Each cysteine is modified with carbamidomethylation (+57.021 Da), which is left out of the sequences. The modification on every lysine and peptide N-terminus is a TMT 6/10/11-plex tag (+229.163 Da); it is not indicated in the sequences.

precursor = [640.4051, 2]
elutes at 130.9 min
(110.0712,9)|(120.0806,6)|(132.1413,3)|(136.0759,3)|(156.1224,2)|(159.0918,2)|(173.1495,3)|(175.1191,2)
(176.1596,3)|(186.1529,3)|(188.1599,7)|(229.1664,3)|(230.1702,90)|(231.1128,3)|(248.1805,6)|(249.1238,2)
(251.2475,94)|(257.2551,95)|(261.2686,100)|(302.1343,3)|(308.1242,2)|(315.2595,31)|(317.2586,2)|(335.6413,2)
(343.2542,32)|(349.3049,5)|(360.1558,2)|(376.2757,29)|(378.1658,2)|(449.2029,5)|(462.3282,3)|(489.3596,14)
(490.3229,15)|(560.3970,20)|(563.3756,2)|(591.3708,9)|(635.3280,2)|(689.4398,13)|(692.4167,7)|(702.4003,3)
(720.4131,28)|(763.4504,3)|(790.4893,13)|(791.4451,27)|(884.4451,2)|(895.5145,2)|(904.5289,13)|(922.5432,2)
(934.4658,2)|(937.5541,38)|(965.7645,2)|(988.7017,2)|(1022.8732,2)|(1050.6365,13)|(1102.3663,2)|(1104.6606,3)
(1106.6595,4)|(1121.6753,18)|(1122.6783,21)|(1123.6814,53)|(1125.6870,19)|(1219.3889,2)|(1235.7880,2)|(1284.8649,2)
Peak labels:
120.08	imm(F)
230.17	cleaved tag
302.13	TEA internal
315.26	a1
343.25	b1
360.16	FTE-H2O internal
376.28	y1
378.17	FTE internal
449.20	FTEA internal
462.33	a2
489.36	y2
490.32	b2
560.40	y3
563.38	a3
591.37	b3
689.44	y4
692.42	a4
702.40	b4-H2O
720.41	b4
763.45	a5
790.49	y5
791.45	b5
904.53	b6
937.55	y6
Likeliest peptide: IFTEAIK
ID confidence: confident, 98%
Modifications: only the fixed ones
Monoisotopic mass: 1278.7953 Da
Share of listed intensity explained: 45%
Order taken from the database: none

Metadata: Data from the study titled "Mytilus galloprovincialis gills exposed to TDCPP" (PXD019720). Sample source (organism): Mytilus galloprovincialis. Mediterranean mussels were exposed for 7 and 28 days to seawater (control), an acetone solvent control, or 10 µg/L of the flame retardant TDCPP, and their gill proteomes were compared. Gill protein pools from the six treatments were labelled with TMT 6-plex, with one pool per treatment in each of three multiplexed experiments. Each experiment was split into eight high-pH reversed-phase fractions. Recorded for this sample: run type: fraction series; material: gills; mixed conditions: control, solvent control (acetone) and TDCPP 10 µg/L at 7 and 28 days; extract: high pH reversed-phase peptide fraction; fraction: fraction 7. Peptides were produced with trypsin as the protease. MS used: LTQ Orbitrap Elite.